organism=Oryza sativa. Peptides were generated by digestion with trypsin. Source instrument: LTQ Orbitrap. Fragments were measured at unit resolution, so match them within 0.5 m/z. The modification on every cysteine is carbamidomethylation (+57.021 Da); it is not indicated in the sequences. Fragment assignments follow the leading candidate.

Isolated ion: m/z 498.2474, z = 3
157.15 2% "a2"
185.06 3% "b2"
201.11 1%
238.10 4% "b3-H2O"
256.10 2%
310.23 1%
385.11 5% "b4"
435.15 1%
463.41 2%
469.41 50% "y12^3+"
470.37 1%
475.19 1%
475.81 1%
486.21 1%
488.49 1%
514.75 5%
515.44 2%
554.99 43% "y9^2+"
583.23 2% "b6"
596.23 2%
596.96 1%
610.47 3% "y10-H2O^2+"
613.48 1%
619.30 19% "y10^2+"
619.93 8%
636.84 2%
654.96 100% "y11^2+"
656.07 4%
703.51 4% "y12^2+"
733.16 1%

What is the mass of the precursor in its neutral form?
1491.720 Da, calculated as (m/z − 1.00728) × 3.

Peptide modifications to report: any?
No, none to report.

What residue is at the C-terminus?
K, lysine.

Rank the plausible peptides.
SPAEPTREESVYK
How sure: 99%